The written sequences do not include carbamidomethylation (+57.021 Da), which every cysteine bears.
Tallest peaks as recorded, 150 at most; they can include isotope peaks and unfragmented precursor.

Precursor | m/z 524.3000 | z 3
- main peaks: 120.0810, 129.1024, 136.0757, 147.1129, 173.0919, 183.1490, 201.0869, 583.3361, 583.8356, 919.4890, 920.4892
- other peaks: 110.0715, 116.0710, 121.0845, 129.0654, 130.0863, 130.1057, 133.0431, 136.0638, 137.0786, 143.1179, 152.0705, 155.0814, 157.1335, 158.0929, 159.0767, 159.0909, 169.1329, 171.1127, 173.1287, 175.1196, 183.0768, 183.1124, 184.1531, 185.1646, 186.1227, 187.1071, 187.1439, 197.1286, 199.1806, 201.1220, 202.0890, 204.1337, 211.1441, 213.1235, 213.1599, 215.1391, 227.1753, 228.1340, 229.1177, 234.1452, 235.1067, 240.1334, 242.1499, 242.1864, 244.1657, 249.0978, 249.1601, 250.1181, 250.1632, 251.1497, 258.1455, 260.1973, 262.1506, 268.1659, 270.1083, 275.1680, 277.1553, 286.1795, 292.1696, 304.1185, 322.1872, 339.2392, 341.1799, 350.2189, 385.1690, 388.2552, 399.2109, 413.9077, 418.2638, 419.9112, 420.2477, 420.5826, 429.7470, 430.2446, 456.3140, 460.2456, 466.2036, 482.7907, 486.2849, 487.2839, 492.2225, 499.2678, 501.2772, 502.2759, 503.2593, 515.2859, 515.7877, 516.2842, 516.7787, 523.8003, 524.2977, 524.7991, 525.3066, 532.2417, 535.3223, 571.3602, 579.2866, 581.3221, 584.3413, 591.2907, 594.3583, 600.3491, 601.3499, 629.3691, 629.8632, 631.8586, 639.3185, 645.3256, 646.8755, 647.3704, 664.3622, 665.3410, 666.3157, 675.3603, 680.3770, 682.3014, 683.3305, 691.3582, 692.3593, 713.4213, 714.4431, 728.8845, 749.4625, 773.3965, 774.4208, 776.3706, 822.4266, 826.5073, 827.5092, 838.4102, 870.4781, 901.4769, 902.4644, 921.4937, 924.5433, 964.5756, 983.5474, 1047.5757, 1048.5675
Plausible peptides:
* EAIPIKPSAEFLQK (confidence 99%)
Modified residues: none
Precursor mass error: +1.0 ppm
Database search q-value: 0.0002
Observed mass: 1569.878 Da
Stretches of unproven order: E1-A2, P4-I5, S8-A9
Fragment matches:
129.1024  y1-18
120.0810  immonium F
919.4890  y8
201.0869  b2
920.4892  y8 M+1
173.0919  a2
147.1129  y1
524.2977  p^3
419.9112  y11^3
130.0863  y1-17
629.3691  y11^2
183.0768  b2-18
921.4937  y8 M+2
420.2477  y11^3 M+1
822.4266  y7
594.3583  internal PIKPSA
1047.5757  y9
535.3223  y4
268.1659  y4^2
645.3256  internal PSAEFL
339.2392  internal PIK
460.2456  y8^2
664.3622  y5
902.4644  y8-17
258.1455  y2-17
388.2552  y3
130.1057  y1-18 M+1
121.0845  immonium F M+1
275.1680  y2
901.4769  y8-18
515.7877  y9-17^2
532.2417  internal PSAEF
385.1690  internal PSAE
202.0890  b2 M+1
749.4625  b7
286.1795  a3
515.2859  y9-18^2
420.5826  y11^3 M+2

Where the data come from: The specimen is from Pocillopora acuta. The digestion used trypsin. Run on Q Exactive HF, fragmented with HCD.